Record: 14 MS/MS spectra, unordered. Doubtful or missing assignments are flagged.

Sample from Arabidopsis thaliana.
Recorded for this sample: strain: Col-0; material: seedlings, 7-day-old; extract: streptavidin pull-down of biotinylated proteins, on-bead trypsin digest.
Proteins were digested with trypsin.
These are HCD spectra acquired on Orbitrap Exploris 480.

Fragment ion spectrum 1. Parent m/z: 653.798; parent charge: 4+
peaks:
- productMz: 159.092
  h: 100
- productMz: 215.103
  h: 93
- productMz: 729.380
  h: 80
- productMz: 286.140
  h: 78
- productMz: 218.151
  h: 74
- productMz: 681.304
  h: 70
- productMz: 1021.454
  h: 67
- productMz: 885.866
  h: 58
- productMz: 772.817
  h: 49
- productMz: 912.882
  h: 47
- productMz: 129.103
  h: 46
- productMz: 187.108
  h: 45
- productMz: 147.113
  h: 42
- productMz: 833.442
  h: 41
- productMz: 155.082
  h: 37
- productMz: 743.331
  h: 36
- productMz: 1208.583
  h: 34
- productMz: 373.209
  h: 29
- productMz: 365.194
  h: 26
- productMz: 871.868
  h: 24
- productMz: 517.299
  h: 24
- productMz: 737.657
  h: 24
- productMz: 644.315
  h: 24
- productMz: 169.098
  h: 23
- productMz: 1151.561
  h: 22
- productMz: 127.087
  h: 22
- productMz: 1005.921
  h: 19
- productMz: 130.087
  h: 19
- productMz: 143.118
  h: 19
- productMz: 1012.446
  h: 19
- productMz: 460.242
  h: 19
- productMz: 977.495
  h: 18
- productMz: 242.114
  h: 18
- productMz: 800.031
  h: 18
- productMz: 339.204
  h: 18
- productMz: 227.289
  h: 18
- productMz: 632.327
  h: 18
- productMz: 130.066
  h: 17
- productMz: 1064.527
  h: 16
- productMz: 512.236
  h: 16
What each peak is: y1 +K = 147.113, y2 +A = 218.151, y5 +ALD = 517.299, y6 +D = 632.327, y7 +P = 729.380, y7^2 = 365.194, y19^2 = 1021.454, y19^3 = 681.304, y20^3 +W = 743.331, y22^3 +AV = 800.031, b2 +VD = 215.103, b3 +A = 286.140, b14^2 = 772.817, b16^2 +PE = 885.866, y1-H2O = 129.103, y1-NH3 = 130.087, y19-H2O^2 = 1012.446, a2 = 187.108, int PG-CO = 127.087, int PG = 155.082, int PDALD = 512.236, Imm-W = 159.092
Proposed sequence: VDAVWPGWGHASENPELPDALDAK and a calcium ion in place of two protons (+37.947 Da), position not fixed by the fragments (0.40); or something unlisted (0.60)

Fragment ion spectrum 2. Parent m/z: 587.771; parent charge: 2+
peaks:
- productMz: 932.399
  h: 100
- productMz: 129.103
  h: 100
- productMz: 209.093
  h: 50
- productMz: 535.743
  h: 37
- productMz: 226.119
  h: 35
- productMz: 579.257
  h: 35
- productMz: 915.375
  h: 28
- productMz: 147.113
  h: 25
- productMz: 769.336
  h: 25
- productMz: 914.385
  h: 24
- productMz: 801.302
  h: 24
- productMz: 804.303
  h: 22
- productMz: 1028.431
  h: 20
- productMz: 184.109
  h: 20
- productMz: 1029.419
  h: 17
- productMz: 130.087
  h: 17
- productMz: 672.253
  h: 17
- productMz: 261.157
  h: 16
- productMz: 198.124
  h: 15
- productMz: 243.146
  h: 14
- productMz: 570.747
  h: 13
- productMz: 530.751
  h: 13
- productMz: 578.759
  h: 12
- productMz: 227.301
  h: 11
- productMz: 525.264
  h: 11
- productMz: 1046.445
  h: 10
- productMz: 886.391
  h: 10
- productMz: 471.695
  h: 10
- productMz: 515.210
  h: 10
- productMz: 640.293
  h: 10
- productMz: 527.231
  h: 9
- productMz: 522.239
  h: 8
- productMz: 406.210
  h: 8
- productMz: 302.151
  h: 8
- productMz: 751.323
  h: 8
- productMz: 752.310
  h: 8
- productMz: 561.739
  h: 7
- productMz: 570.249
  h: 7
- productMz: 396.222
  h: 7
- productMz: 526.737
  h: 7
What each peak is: y1 +K = 147.113, y2 +N = 261.157, y5 +D[+21.9819]EI = 640.293, y6 +E = 769.336, y7 +Y = 932.399, y8^2 +K = 530.751, b2 +NK = 243.146, b3 +Y = 406.210, b6 +ED[+21.9819]E = 801.302, b7 +I = 914.385, b8 +N = 1028.431, y1-H2O = 129.103, y1-NH3 = 130.087, y6-H2O = 751.323, y6-NH3 = 752.310, y7-NH3 = 915.375, y8-NH3^2 = 522.239, b2-NH3 = 226.119, a7 = 886.391, precursor-NH3^2 = 579.257
Proposed sequence: NKYEDEINK, carrying a sodium ion in place of a proton (+21.982 Da) at an undetermined site (0.90)

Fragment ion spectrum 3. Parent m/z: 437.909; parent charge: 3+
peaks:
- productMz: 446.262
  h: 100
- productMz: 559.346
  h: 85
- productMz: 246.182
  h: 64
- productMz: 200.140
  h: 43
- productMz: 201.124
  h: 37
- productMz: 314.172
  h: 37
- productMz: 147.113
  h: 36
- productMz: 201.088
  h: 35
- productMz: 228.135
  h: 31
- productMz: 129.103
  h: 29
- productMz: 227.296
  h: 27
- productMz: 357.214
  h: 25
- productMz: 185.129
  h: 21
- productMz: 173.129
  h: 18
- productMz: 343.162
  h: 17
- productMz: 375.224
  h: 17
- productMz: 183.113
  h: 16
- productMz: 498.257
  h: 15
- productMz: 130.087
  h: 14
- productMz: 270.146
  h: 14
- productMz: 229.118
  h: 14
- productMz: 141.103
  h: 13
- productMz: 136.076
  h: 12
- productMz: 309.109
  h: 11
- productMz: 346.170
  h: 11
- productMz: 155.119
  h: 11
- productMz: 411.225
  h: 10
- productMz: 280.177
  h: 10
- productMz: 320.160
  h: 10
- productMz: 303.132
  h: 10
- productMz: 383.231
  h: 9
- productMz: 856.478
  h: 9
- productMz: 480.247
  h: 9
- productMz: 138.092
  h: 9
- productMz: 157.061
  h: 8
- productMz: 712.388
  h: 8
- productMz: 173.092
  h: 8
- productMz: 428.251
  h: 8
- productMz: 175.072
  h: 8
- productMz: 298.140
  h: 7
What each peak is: y1 +K = 147.113, y2 +V = 246.182, y3 +E = 375.224, y4 +A = 446.262, y5 +I = 559.346, y5^2 = 280.177, y8 +DS[-18.0106]I = 856.478, b2 +NL = 228.135, b3 +D = 343.162, y1-H2O = 129.103, y1-NH3 = 130.087, y3-H2O = 357.214, y4-H2O = 428.251, a2 = 200.140, int S[-18.0106]I-CO = 155.119, int AE-CO = 173.092, int S[-18.0106]I = 183.113, int IA = 185.129, int AE = 201.088, int LD-CO = 201.124, int LD = 229.118, int LDS[-18.0106] = 298.140, int IAE = 314.172, int LDS[-18.0106]I = 411.225
Proposed sequence: NLDLDS[-18.0106]IIAEVK (0.45); or NLDLD[-18.0106]SIIAEVK (0.40); or something unlisted (0.15)
The site of the modification is ambiguous.

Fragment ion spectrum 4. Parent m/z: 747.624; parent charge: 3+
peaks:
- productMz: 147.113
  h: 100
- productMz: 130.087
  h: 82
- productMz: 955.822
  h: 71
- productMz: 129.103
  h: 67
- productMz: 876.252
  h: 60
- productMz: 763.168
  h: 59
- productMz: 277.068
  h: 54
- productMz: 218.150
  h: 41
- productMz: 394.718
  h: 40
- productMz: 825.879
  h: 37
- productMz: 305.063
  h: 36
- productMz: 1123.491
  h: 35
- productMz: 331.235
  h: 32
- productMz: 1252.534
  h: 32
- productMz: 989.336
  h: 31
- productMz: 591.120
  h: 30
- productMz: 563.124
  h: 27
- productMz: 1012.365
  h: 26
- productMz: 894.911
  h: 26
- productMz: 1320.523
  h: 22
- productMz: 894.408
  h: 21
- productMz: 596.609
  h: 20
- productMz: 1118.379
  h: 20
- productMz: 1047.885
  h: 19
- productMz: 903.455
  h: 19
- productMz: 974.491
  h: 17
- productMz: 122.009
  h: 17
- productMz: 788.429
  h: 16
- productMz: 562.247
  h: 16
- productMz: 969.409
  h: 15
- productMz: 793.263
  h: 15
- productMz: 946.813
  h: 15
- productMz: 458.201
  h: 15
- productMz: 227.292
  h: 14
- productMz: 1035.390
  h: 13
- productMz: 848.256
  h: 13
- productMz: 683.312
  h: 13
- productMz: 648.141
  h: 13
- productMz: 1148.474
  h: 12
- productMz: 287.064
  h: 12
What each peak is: y1 +K = 147.113, y2 +A = 218.150, y3 +L = 331.235, y7 = 788.429, y7^2 = 394.718, y8 +D = 903.455, y9 +A = 974.491, y10 +C[+45.9877] = 1123.491, y10^2 = 562.247, y11 +E = 1252.534, y12^2 +L = 683.312, y15^2 +GDL = 825.879, y16^2 +H = 894.408, y16^3 = 596.609, b2 +[+26.0157]-EC[+45.9877] = 305.063, b4 +C[+45.9877]H = 591.120, b5 +G = 648.141, b6 +D = 763.168, b7 +L = 876.252, b8 +L = 989.336, b9 +E = 1118.379, b16^2 = 955.822, b17^2 +L = 1012.365, b18^2 +A = 1047.885, y1-H2O = 129.103, y1-NH3 = 130.087, b16-H2O^2 = 946.813, a2 = 277.068, a4 = 563.124, a7 = 848.256, int C[+45.9877]H = 287.064, int ADDR = 458.201, y16^2 iso1 = 894.911
Proposed sequence: [+26.0157]-EC[+45.9877]C[+45.9877]HGDLLEC[+45.9877]ADDRADLAK (0.90)
Monoisotopic mass: 2239.8499 Da
Order not shown by the fragments: E1-C2, D13-D16

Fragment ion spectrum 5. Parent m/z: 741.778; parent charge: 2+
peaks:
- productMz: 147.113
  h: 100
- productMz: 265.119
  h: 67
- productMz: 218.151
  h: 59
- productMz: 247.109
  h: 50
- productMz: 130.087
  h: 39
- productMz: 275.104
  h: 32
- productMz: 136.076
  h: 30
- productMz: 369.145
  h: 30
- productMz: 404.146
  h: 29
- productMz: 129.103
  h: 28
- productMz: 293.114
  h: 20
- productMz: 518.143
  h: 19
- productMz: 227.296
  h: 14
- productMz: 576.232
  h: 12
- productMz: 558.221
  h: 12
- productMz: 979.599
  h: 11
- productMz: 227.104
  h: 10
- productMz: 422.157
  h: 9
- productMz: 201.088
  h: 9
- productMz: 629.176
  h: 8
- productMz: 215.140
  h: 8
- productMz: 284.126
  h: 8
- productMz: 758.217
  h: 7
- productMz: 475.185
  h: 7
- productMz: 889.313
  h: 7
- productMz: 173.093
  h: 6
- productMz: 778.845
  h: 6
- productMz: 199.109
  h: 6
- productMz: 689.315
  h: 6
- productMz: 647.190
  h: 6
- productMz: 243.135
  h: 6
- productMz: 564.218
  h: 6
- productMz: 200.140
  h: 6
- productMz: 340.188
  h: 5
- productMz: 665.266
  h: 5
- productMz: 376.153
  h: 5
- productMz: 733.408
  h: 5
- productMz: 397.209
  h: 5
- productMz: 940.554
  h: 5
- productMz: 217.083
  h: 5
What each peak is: y1 +K = 147.113, y2 +A = 218.151, y3 +C[+47.9847] = 369.145, y4 +C[+45.9877] = 518.143, y5 +E = 647.190, y7 +LE = 889.313, b2 +EY = 293.114, b3 +E = 422.157, y1-H2O = 129.103, y1-NH3 = 130.087, y2-H2O = 200.140, y5-H2O = 629.176, y6-H2O = 758.217, b2-H2O = 275.104, b3-H2O = 404.146, b4-H2O = 475.185, b5-H2O = 576.232, b6-H2O = 689.315, a2 = 265.119, int AT = 173.093, int EA = 201.088, int TL = 215.140, int LE = 243.135, Imm-Y = 136.076
Proposed sequence: EYEATLEEC[+45.9877]C[+47.9847]AK (0.90)
Monoisotopic mass: 1481.5360 Da
Protein: Albumin (ALB, P02769)
Protein positions: 375-386
Order not shown by the fragments: E1-Y2, A4-T5, L6-E7

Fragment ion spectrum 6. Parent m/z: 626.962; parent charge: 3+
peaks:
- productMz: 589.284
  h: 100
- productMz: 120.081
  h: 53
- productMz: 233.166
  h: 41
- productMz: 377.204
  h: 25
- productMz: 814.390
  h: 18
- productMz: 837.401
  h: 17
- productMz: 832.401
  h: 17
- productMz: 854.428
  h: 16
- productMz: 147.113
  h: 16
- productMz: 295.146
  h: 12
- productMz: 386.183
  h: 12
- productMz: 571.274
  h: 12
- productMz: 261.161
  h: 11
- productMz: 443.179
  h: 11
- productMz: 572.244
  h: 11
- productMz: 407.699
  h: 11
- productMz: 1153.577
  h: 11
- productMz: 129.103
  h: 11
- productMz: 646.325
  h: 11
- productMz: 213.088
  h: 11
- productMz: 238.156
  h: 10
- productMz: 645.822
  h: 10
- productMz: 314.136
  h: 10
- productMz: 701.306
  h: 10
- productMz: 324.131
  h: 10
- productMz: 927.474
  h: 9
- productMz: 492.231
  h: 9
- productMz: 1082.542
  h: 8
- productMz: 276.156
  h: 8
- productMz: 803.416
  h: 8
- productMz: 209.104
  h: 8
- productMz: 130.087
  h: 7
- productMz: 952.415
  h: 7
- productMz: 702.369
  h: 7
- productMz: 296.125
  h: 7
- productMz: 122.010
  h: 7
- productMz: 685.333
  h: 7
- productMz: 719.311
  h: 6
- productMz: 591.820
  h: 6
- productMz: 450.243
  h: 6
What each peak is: y1 +K = 147.113, y2 +E = 276.156, y3 +T = 377.204, y4 +D = 492.231, y5 +P = 589.284, y5^2 = 295.146, y6 +L = 702.369, y7 +T = 803.416, y8 +C[+45.9877] = 952.415, b2 +LF = 261.161, b7 = 814.390, b7^2 = 407.699, b8 +I = 927.474, y1-H2O = 129.103, y1-NH3 = 130.087, y5-H2O = 571.274, a2 = 233.166, int HA = 209.104, int PD = 213.088, int PDT-H2O = 296.125, int PDT = 314.136, int TFH = 386.183, int PDTE = 443.179, Imm-F = 120.081
Proposed sequence: LFTFHAD[-18.0106]IC[+45.9877]TLPDTEK (0.50); or LFT[-18.0106]FHADIC[+45.9877]TLPDTEK (0.35); or something unlisted (0.15)
The site of the modification is ambiguous.
Protein: Albumin (ALB, P02769)
Protein positions: 529-544

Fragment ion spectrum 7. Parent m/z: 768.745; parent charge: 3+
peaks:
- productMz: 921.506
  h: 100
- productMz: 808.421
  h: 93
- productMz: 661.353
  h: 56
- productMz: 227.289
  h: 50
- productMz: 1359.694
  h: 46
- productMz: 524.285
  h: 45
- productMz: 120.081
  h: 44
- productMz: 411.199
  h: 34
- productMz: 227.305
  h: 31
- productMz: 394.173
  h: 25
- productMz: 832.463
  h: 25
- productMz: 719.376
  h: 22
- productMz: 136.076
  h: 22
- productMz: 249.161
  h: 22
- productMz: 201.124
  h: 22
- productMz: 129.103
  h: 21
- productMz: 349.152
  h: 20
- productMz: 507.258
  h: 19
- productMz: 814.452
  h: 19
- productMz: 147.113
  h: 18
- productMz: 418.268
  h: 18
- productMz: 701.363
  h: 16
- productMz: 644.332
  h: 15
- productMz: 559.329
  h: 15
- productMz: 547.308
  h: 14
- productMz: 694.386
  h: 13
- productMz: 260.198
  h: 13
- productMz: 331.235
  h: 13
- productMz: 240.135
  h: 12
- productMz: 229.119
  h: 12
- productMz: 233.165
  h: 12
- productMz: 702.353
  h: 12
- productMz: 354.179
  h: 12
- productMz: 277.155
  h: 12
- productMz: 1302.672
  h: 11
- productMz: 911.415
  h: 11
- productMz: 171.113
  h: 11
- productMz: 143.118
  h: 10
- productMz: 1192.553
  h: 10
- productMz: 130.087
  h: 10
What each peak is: y1 +K = 147.113, y2 +L = 260.198, y3 +A = 331.235, y4 +S = 418.268, y5 +E = 547.308, y6 +N = 661.353, y7 +F = 808.421, y8 +L = 921.506, y12 = 1302.672, y13 +G = 1359.694, b2 +IY = 277.155, b7 = 719.376, b8 +I = 832.463, y1-H2O = 129.103, y1-NH3 = 130.087, y4-NH3^2 = 201.124, b7-H2O = 701.363, b7-NH3 = 702.353, b8-H2O = 814.452, a2 = 249.161, int GI-CO = 143.118, int GI = 171.113, int YGQ = 349.152, Imm-F = 120.081, Imm-Y = 136.076
Proposed sequence: IYGQTVGIIGN[-17.0265]NGILFNESALK (0.35); or IYGQTVGIIGNN[-17.0265]GILFNESALK (0.35); or something unlisted (0.30)
The site of the modification is ambiguous.

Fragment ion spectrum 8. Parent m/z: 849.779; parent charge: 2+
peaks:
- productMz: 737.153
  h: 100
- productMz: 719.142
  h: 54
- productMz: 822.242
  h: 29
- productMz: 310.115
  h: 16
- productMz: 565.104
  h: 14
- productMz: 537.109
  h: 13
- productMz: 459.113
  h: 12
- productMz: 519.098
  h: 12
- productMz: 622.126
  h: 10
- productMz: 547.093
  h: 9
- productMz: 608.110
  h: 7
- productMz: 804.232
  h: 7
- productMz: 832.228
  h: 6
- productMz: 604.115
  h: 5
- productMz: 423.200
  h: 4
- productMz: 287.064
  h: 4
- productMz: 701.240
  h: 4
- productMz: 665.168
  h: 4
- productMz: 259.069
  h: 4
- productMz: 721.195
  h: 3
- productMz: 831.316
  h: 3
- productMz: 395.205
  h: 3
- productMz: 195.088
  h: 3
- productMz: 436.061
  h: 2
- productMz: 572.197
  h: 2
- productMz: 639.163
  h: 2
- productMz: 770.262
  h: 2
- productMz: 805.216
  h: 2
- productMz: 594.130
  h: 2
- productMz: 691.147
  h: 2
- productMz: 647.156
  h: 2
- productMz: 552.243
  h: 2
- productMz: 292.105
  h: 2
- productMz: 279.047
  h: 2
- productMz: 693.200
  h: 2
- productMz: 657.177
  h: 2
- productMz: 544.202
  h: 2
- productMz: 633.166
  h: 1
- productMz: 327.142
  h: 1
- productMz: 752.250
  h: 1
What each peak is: nothing assigned
Proposed sequence: no reliable match

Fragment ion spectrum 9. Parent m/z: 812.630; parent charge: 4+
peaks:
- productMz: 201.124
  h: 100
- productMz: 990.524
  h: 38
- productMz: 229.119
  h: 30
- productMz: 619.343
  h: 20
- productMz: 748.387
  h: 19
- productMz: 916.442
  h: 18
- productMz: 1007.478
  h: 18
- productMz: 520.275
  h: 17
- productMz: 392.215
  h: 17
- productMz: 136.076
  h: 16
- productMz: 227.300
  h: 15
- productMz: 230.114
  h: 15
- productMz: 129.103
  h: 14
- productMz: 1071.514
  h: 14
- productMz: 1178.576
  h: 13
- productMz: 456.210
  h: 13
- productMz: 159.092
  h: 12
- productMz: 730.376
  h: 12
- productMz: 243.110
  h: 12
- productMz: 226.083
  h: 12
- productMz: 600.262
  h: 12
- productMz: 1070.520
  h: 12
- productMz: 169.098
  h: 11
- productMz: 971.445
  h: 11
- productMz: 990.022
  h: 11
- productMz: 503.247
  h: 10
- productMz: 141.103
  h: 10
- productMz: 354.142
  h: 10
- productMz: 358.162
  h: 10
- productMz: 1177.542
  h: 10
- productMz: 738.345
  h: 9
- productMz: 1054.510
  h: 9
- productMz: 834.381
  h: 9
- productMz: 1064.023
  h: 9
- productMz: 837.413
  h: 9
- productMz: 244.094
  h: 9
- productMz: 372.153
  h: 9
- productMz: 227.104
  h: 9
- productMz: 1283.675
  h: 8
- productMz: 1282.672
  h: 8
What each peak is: y4 = 392.215, y5 +Q = 520.275, y6 +V = 619.343, y7 +E = 748.387, y9 +GQ[-17.0265] = 916.442, y12 +SSS = 1177.542, y19^2 = 1007.478, y20^2 +I = 1064.023, y22^2 +TQ = 1178.576, b2 +DI = 229.119, b3 +E = 358.162, b5 +NQ = 600.262, y1-H2O = 129.103, y5-NH3 = 503.247, y7-H2O = 730.376, a2 = 201.124, int EN-H2O = 226.083, int TQ = 230.114, int NQ = 243.110, int EN = 244.094, int ENQ-H2O = 354.142, int ENQ = 372.153, Imm-Y = 136.076
Proposed sequence: DIENQYETQITQIEHEVSSSGQ[-17.0265]EVQSSAK (0.40); or something unlisted (0.60)

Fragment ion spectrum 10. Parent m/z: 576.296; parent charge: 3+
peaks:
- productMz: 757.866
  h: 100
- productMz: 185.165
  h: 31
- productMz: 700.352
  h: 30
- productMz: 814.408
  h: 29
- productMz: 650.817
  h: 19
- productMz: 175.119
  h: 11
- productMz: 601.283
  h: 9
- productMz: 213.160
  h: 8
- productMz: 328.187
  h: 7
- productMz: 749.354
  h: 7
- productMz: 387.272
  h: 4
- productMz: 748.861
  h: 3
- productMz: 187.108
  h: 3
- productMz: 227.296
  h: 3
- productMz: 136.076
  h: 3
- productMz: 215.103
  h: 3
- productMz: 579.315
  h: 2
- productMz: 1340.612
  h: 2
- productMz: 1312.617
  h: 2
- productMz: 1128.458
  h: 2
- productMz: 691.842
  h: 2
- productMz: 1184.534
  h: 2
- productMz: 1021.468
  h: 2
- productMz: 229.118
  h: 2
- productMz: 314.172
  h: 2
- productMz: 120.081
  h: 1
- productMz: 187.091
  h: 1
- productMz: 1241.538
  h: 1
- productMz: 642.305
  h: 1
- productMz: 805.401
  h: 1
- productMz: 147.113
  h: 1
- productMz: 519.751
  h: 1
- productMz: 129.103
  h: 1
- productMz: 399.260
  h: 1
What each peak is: nothing assigned
Proposed sequence: no reliable match

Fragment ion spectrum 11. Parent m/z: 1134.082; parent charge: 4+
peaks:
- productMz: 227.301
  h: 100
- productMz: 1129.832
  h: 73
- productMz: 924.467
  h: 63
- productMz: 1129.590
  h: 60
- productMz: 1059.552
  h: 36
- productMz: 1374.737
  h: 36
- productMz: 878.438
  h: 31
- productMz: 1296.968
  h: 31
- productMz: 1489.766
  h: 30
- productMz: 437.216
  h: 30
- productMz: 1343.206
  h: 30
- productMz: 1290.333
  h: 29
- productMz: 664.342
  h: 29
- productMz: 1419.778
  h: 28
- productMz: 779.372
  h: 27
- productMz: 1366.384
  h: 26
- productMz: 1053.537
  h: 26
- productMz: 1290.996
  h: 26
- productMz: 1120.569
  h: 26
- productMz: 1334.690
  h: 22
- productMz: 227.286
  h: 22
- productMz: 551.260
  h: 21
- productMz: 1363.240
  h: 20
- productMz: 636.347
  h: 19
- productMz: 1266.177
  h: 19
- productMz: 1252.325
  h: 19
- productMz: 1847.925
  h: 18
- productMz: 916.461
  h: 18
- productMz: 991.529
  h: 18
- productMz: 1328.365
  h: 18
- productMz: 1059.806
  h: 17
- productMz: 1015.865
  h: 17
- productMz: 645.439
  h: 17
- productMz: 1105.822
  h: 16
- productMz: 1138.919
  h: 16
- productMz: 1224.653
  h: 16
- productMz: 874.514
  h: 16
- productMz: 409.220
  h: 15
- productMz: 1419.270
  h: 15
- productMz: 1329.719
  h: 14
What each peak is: nothing assigned
Proposed sequence: no reliable match

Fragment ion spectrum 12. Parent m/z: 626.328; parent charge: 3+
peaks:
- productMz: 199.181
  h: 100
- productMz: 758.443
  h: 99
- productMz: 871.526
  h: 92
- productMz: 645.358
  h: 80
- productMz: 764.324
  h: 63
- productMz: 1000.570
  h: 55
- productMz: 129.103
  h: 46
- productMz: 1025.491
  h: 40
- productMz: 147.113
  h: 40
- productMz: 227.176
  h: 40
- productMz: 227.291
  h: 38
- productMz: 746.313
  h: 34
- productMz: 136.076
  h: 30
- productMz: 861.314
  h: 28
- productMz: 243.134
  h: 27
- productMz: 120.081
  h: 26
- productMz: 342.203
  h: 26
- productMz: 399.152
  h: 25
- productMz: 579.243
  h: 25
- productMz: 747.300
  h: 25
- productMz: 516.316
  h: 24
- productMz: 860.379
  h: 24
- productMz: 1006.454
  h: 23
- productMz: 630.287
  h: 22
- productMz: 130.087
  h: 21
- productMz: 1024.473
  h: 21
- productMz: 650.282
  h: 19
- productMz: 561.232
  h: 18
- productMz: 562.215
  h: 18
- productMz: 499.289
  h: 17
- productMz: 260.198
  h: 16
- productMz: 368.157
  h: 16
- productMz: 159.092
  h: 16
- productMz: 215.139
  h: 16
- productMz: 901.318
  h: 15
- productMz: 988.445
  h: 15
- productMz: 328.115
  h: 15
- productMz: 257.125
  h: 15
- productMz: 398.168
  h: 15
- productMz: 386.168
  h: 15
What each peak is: y1 +K = 147.113, y2 +I = 260.198, y4 +QQ = 516.316, y5 +Q[+0.9840] = 645.358, y6 +L = 758.443, y7 +L = 871.526, y8 +E = 1000.570, b5 = 579.243, b6 +A = 650.282, b7 +N = 764.324, b9 +IE = 1006.454, y1-H2O = 129.103, y1-NH3 = 130.087, y4-NH3 = 499.289, b3-NH3 = 328.115, b4-H2O = 398.168, b4-NH3 = 399.152, b5-H2O = 561.232, b5-NH3 = 562.215, b7-H2O = 746.313, b7-NH3 = 747.300, b8-NH3 = 860.379, b9-H2O = 988.445, int LL-CO = 199.181, int IE-CO = 215.139, int LL = 227.176, int IE = 243.134, int QQ = 257.125, int Q[+0.9840]QQ = 386.168, Imm-Y = 136.076
Proposed sequence: QSEAYANIELLQ[+0.9840]QQIK (0.98)
Monoisotopic mass: 1875.9578 Da
Order not shown by the fragments: Q1-Y5

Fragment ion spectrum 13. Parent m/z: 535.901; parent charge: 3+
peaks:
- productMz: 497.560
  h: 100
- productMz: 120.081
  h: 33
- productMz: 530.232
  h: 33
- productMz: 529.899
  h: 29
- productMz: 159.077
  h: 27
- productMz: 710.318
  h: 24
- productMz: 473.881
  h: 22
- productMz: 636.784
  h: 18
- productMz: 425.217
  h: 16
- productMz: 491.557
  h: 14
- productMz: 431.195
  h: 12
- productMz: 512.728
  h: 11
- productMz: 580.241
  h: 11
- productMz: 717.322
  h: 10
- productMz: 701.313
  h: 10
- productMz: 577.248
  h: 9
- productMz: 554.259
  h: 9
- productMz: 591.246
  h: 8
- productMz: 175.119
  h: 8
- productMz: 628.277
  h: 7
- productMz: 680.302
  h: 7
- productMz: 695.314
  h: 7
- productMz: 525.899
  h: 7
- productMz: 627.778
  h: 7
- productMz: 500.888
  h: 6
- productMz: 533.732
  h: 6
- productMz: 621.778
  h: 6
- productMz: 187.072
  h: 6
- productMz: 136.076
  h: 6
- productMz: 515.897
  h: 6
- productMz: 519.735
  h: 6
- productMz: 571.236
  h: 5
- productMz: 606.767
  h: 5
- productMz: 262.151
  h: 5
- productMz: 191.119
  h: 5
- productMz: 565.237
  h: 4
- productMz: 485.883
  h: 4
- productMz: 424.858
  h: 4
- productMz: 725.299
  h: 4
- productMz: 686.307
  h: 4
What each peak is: nothing assigned
Proposed sequence: no confident match

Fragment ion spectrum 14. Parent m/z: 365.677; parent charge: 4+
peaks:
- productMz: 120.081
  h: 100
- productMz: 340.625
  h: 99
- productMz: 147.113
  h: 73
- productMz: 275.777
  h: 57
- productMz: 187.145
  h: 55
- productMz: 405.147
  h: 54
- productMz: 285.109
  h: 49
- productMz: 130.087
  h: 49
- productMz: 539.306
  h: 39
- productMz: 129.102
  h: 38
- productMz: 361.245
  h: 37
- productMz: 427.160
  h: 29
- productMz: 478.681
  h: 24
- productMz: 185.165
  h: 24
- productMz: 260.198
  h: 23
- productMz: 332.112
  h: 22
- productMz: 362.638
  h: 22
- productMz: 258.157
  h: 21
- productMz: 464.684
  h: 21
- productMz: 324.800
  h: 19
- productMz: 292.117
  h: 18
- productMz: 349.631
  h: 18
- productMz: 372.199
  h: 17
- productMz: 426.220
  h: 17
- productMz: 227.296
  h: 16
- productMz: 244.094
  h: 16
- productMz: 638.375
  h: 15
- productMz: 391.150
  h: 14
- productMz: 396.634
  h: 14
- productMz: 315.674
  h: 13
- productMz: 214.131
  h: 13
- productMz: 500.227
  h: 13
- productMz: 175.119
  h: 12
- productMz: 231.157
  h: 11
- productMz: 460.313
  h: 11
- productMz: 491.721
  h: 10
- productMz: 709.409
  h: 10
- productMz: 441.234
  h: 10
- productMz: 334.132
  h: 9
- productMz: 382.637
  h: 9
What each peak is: y1 +K = 147.113, y2 +I = 260.198, y3 +T = 361.245, y4 +V = 460.313, b2 +RT = 258.157, b3 +N = 372.199, b6^2 +AE[+37.9469]N = 362.638, b7^2 +E = 427.160, y1-H2O = 129.102, y1-NH3 = 130.087, y8-H2O^2 = 500.227, Imm-F = 120.081
Proposed sequence: RTNAENEFVTIK with a calcium ion in place of two protons (+37.947 Da) (unlocalised) (0.90)
Protein: Keratin, type II cytoskeletal 1 (KRT1, P04264)
Protein positions: 277-288